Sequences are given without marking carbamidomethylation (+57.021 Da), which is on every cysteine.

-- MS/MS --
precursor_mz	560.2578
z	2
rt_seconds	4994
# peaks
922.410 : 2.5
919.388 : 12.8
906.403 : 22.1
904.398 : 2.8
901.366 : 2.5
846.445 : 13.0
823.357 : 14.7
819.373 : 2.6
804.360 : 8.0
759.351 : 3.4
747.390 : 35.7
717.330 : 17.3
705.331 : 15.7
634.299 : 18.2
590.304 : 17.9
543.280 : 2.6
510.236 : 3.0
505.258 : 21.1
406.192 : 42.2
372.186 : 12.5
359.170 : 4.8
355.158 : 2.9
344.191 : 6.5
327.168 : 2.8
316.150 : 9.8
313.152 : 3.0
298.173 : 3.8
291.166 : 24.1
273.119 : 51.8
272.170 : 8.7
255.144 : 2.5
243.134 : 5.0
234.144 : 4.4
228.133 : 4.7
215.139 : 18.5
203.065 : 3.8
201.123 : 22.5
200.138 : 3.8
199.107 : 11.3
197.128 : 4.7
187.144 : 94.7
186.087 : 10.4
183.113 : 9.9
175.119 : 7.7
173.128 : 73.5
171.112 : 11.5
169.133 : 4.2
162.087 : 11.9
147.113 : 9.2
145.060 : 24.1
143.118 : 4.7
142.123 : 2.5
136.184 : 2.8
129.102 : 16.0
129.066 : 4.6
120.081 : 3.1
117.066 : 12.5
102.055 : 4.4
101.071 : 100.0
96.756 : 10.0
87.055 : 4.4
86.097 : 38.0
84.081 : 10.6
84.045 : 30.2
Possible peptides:
  SLDSPDVCAR (prob. 99%)
Mods: only the fixed ones
Precursor error: -1.4 ppm
Matched intensity: 28%
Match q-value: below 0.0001
Precursor neutral mass: 1118.501 Da
Ion assignments:
* 86.097 = imm. L/I
* 173.128 = a2+
* 175.119 = y1+
* 183.113 = b2-H2O+
* 201.123 = b2+
* 316.150 = b3+
* 359.170 = y6++
* 406.192 = y3+
* 505.258 = y4+
* 717.330 = y6+
* 804.360 = y7+
* 901.366 = y8-H2O+
* 919.388 = y8+

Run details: The biological material was derived from Trichoplax sp. H2. Recorded for this sample: material: whole animals. The protein sample was treated with trypsin for digestion. Acquisition: HCD on Q Exactive.